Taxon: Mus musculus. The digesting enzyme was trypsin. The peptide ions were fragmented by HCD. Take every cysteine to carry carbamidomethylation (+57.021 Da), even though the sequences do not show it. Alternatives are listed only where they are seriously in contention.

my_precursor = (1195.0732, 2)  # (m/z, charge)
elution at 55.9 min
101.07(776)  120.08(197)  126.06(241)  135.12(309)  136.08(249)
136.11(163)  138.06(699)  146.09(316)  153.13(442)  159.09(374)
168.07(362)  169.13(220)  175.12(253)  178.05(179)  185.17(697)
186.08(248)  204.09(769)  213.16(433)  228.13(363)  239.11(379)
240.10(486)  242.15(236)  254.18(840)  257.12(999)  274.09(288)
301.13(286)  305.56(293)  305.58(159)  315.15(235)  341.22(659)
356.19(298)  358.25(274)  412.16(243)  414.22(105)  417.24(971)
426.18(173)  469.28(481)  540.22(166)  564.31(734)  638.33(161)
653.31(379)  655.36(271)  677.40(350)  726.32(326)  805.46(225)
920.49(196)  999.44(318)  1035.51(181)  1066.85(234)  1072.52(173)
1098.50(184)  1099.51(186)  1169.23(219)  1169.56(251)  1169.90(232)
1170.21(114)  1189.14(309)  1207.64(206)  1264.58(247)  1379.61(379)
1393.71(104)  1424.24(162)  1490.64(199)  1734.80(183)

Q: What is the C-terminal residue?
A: That is lysine (K).

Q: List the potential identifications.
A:
1) LVQQWNLQDNDDDQLFYTK[Label:13C(6)] [0.99]

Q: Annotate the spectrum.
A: Imm-Q = 101.07, Imm-F = 120.08, y1-H2O = 135.12, Imm-Y = 136.08, y1-NH3 = 136.11, y1 = 153.13, Imm-W = 159.09, a2 = 185.17, b2 = 213.16, VQ internal = 228.13, LQ internal = 242.15, y2 = 254.18, QQ internal = 257.12, WN internal = 301.13, QW internal = 315.15, b3 = 341.22, VQQ internal = 356.19, WNL internal = 414.22, y3 = 417.24, b4 = 469.28, y4 = 564.31, b5-NH3 = 638.33, b5 = 655.36, y5 = 677.40, y6 = 805.46, y7 = 920.49, y8 = 1035.51, y10 = 1264.58, y11 = 1379.61, y12-NH3 = 1490.64, y14 = 1734.80